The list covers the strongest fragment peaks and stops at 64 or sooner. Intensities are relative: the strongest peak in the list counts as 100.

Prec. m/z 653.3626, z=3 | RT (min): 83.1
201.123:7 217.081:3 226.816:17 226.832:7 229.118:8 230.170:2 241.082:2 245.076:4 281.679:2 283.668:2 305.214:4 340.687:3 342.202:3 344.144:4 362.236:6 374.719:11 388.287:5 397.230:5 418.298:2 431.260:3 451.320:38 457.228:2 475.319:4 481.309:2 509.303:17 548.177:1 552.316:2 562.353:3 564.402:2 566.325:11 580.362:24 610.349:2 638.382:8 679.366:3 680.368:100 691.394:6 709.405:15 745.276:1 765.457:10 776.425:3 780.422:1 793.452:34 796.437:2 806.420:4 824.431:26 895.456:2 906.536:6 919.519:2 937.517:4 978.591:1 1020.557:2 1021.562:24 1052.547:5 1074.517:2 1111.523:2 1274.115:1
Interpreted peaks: 451.320 -> y1 | 580.362 -> y2 | 709.405 -> y3 | 824.431 -> y4 | 937.517 -> y5 | 1052.547 -> y6 | 362.236 -> b1 | 509.303 -> b2 | 566.325 -> b3 | 680.368 -> b4 | 793.452 -> b5 | 906.536 -> b6 | 1021.562 -> b7 | 562.353 -> y2-H2O | 281.679 -> y2-H2O^2 | 691.394 -> y3-H2O | 806.420 -> y4-H2O | 776.425 -> b5-NH3 | 481.309 -> a2 | 765.457 -> a5 | 201.123 -> internal LD-CO | 217.081 -> internal DE-CO | 229.118 -> internal LD | 245.076 -> internal DE | 342.202 -> internal ILD | 344.144 -> internal DID | 457.228 -> internal LDID | 305.214 -> tag ion
What it could be:
1. (tmtpro)-GFGNILDIDEEK(tmtpro): 0.99
PTMs: a TMTpro tag on the N-terminus and a TMTpro tag on K12 | Monoisotopic mass: 1957.0654 Da | Mass error: +0.3 ppm | Explained intensity: 79% | Source protein: UvrABC system protein A (uvrA, Q6MRC9) | Position in protein: 335-346 | Residues whose order the peaks leave open: none
Probable second peptide in the scan: (tmtpro)-LGYPITDDLDIYTR (3+, m/z 653.69): 475.319 -> b2 | 552.316 -> y4 | 638.382 -> b3 | 780.422 -> y6 | 895.456 -> y7 | 1111.523 -> y9

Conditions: The sample derives from Bdellovibrio bacteriovorus HD100. Sample conditions: strain: HD100 and K-12 MG1655; material: cell pellet; genotype: wild type; medium: Ca/HEPES buffer. Peptides were generated by digestion with trypsin. The peptides were measured on Orbitrap Fusion Lumos.